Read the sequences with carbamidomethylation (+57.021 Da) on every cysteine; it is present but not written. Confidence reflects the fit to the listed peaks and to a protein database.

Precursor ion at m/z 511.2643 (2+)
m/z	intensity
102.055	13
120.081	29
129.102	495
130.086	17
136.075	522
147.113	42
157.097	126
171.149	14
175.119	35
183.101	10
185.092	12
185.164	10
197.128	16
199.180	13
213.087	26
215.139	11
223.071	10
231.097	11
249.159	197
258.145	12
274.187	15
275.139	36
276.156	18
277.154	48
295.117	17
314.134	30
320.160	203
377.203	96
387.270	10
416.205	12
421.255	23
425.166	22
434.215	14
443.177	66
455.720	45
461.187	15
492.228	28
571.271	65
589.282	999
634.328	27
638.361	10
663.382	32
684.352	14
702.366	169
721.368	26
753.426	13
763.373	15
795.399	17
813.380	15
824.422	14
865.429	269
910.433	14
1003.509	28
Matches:
1. GVYIPDTEK	very strong, 99%
Chemical formula: C46H72N10O16; Monoisotopic mass: 1020.5128 Da; Mass error: +1.2 ppm; Intensity explained: 86%; Measured neutral mass: 1020.514 Da; Peptide ends: one end was not made by the enzyme; Order not shown by the fragments: G1-V2
Matched peaks:
102.055	13	imm(E)
120.081	29	?
129.102	495	a2
130.086	17	y1-NH3
136.075	522	imm(Y)
147.113	42	y1
157.097	126	b2
171.149	14	?
175.119	35	?
183.101	10	?
185.092	12	int PD-CO
185.164	10	?
197.128	16	?
199.180	13	?
213.087	26	int PD
215.139	11	?
223.071	10	?
231.097	11	int TE
249.159	197	int YI-CO
258.145	12	y2-H2O
274.187	15	?
275.139	36	?
276.156	18	y2
277.154	48	int YI
295.117	17	?
314.134	30	int PDT
320.160	203	b3
377.203	96	y3
387.270	10	?
416.205	12	?
421.255	23	?
425.166	22	?
434.215	14	?
443.177	66	int PDTE
455.720	45	?
461.187	15	?
492.228	28	y4
571.271	65	y5-H2O
589.282	999	y5
634.328	27	?
638.361	10	?
663.382	32	?
684.352	14	y6-H2O
702.366	169	y6
721.368	26	?
753.426	13	?
763.373	15	?
795.399	17	?
813.380	15	?
824.422	14	?
865.429	269	y7
910.433	14	?
1003.509	28	?

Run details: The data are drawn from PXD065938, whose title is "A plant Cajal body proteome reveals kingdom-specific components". The sample material stems from Nicotiana benthamiana. Sample conditions: material: leaf nuclear fractions and isolated Cajal bodies; extract: fluorescence-activated sorted nuclei and particles, crosslink reversed; method: label-free, Orbitrap Exploris 480, top20 HCD; pooled peak list. For digestion, trypsin was used. These are deconvoluted peaks, so an ion of higher charge, the precursor included, can appear at its 1+ m/z.